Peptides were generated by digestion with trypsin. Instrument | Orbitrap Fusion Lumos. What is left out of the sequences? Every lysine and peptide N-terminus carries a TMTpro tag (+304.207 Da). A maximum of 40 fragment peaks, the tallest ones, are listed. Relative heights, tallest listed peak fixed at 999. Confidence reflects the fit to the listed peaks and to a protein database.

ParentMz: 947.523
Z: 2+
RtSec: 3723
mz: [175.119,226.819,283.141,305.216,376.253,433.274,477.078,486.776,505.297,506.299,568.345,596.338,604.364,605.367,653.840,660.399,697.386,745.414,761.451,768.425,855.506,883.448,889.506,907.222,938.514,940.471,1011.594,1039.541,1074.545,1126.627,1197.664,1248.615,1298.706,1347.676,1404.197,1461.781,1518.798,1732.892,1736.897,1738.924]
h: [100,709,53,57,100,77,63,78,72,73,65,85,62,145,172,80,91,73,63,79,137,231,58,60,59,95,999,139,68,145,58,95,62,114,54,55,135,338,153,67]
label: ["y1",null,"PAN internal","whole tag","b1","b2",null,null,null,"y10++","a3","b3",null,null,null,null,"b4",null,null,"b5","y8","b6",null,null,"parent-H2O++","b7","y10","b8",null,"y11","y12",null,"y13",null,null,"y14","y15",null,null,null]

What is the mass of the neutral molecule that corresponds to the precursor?
The neutral mass is 1893.031 Da, from (m/z − 1.00728) × 2.

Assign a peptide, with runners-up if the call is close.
{"AGYTAN[Deamidated]GVPANISVVR": "high"}

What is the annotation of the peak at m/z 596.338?
The m/z 596.338 peak is b3, meaning the first 3 residues (AGY), charge 1+.